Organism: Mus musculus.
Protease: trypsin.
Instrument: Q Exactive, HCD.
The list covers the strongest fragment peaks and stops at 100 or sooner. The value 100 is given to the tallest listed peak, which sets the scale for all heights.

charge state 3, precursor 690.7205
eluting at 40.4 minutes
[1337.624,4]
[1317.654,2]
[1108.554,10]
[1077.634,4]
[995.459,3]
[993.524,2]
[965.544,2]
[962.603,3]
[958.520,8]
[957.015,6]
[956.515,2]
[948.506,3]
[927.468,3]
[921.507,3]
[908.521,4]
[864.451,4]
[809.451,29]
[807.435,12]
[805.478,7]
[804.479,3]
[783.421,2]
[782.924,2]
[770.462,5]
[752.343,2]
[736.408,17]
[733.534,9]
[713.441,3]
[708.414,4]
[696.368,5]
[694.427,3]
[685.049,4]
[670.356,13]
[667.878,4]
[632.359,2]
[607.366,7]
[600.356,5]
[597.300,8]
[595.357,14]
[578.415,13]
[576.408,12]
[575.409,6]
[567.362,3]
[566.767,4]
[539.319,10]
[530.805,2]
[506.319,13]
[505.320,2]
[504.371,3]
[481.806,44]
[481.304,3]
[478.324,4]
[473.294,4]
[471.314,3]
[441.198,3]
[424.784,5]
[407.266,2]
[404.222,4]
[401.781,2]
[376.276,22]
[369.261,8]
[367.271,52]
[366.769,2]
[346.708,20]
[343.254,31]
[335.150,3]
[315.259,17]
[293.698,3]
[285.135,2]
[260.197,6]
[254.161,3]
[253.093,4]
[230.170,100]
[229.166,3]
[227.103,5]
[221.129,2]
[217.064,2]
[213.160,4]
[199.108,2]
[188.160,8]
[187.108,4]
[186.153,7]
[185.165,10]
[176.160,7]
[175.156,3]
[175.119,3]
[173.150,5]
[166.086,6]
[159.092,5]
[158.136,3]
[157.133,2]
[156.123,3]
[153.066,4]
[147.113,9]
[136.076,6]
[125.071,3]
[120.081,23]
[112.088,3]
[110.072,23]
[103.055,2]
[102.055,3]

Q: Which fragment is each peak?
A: [(376.276, "y1"), (733.534, "y2"), (367.271, "y2²⁺"), (424.784, "y3²⁺"), (962.603, "y4"), (481.806, "y4²⁺"), (1077.634, "y5"), (539.319, "y5²⁺"), (632.359, "y6²⁺"), (667.878, "y7²⁺"), (782.924, "y9²⁺"), (864.451, "y10²⁺"), (343.254, "b1"), (506.319, "b2"), (607.366, "b3"), (736.408, "b4"), (993.524, "b6"), (1108.554, "b7"), (1337.624, "b9"), (473.294, "y4-NH3²⁺"), (530.805, "y5-NH3²⁺"), (315.259, "a1"), (478.324, "a2"), (708.414, "a4"), (685.049, "precursor-NH3³⁺"), (102.055, "immonium E"), (136.076, "immonium Y"), (159.092, "immonium W"), (230.170, "tag ion"), (783.421, "y9²⁺ iso1")]

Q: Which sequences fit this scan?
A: (tmt)-LYTEAWDNDK(tmt)K(tmt)
Confidence: 99%

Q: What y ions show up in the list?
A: y1, y2, y3, y4, y5, y6, y7, y9 and y10.

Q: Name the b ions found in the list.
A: b1, b2, b3, b4, b6, b7 and b9.